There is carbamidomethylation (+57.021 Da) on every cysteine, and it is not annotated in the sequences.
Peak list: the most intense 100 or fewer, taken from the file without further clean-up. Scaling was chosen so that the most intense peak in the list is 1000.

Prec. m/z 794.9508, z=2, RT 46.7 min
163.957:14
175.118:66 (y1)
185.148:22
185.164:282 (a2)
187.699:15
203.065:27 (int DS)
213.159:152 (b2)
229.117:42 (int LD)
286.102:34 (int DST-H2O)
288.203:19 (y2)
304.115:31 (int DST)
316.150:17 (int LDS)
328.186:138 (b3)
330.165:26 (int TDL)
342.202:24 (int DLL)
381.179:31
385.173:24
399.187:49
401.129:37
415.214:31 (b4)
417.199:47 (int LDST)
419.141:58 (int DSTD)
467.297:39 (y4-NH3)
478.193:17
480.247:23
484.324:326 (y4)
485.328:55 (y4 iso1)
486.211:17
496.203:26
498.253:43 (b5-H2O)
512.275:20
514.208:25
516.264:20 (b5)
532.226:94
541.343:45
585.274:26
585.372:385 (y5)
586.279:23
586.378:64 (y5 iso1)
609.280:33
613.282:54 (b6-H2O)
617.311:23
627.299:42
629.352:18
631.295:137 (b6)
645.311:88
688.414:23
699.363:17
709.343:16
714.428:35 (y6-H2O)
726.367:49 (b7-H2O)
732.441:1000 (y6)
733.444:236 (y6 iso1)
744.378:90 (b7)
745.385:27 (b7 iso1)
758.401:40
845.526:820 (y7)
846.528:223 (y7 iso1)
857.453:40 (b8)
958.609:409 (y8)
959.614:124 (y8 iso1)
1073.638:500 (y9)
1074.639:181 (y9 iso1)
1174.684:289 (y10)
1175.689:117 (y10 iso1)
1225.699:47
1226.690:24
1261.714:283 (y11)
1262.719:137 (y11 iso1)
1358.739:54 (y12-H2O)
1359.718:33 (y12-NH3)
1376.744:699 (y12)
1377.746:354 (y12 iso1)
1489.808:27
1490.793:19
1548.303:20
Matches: {"VLDSTDLLFTPVIR": "high"}
Molecular formula: C73H121N17O22; Calculated monoisotopic mass: 1587.8872 Da; Backbone bonds with an ion: 11 of 13; Protein: Dihydrolipoyl dehydrogenase (pdhD1, A0A0D8FUU0); Residues: 164-177; Organism: Ferrimicrobium acidiphilum; Order not shown by the fragments: V1-L2, P11-V12

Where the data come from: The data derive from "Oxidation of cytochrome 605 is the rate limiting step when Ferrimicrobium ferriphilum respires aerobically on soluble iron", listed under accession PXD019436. The sample under study is from Ferrimicrobium acidiphilum DSM 19497. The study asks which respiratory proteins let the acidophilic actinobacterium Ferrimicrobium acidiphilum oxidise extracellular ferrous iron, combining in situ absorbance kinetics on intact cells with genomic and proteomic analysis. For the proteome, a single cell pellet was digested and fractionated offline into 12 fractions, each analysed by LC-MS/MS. Experimental condition: strain: DSM 19497; material: cells. Peptides were produced with trypsin as the protease. Tandem mass spectra were obtained on Orbitrap Fusion by means of HCD fragmentation.